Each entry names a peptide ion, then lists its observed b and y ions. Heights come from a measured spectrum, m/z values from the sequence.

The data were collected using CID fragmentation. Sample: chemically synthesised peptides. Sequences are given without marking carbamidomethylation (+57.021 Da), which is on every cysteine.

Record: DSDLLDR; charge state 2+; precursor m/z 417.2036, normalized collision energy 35
175.119,180 [y1]
203.066,250 [b2]
290.146,320 [y2]
316.174,20 [y5++]
318.093,300 [b3]
359.690,40 [y6++]
403.230,999 [y3]
431.177,270 [b4]
516.314,360 [y4]
544.261,160 [b5]
631.341,659 [y5]
659.288,30 [b6]

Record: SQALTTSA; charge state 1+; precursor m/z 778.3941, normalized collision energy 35
278.135,11 [y3]
287.135,204 [b3]
379.182,114 [y4]
400.219,295 [b4]
492.266,170 [y5]
501.267,488 [b5]
563.304,216 [y6]
602.314,760 [b6]
689.346,999 [b7]
691.362,23 [y7]

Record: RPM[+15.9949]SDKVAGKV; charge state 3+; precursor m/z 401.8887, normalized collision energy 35
118.086,48 [y1]
237.158,193 [y5++]
246.181,32 [y2]
254.161,177 [b2]
301.205,258 [y6++]
303.203,145 [y3]
358.719,16 [y7++]
366.179,81 [b6++]
374.240,999 [y4]
415.713,306 [b7++]
451.232,113 [b8++]
473.308,354 [y5]
475.752,32 [y9++]
479.742,129 [b9++]
488.229,129 [b4]
524.279,32 [y10++]
543.790,919 [b10++]
603.255,370 [b5]
731.350,177 [b6]
830.419,16 [b7]
901.456,16 [b8]

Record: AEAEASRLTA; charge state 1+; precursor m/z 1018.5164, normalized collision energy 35
401.167,20 [b4]
460.288,20 [y4]
472.204,20 [b5]
547.320,40 [y5]
559.236,10 [b6]
618.357,320 [y6]
715.337,230 [b7]
747.400,40 [y7]
818.437,999 [y8]
828.421,40 [b8]
929.469,90 [b9]
947.479,230 [y9]

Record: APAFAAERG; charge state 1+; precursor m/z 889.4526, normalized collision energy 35
361.183,40 [y3]
387.203,70 [b4]
432.220,40 [y4]
458.240,170 [b5]
503.257,60 [y5]
529.277,150 [b6]
650.326,100 [y6]
658.320,130 [b7]
721.363,210 [y7]
814.421,999 [b8]
818.416,60 [y8]

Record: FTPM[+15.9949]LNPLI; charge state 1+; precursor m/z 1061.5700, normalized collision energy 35
342.239,10 [y3]
456.282,50 [y4]
493.212,20 [b4]
569.366,20 [y5]
606.296,50 [b5]
720.339,390 [b6]
813.454,999 [y7]
817.391,110 [b7]
930.475,440 [b8]

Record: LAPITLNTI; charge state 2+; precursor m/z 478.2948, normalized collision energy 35
185.128,60 [b2]
233.150,50 [y2]
282.181,10 [b3]
347.193,689 [y3]
395.265,290 [b4]
460.277,400 [y4]
496.313,130 [b5]
561.324,360 [y5]
609.397,999 [b6]
723.440,60 [b7]
771.461,60 [y7]
824.488,90 [b8]
842.498,10 [y8]

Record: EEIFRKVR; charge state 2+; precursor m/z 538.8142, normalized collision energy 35
175.119,160 [y1]
259.092,60 [b2]
274.187,60 [y2]
353.230,40 [y5++]
372.177,40 [b3]
402.282,220 [y3]
409.772,999 [y6++]
474.293,679 [y7++]
519.245,20 [b4]
675.346,100 [b5]
803.441,70 [b6]
902.509,190 [b7]

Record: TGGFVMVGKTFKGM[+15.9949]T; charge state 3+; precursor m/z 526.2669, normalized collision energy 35
159.076,59 [b2]
216.098,47 [b3]
363.166,71 [b4]
443.229,59 [y8++]
452.217,24 [y4]
462.235,59 [b5]
492.763,47 [y9++]
558.283,317 [y10++]
593.275,24 [b6]
599.286,71 [y5]
607.817,411 [y11++]
681.351,259 [y12++]
692.344,24 [b7]
700.333,141 [y6]
709.862,999 [y13++]
729.368,82 [b14++]
738.373,917 [y14++]
885.450,24 [y8]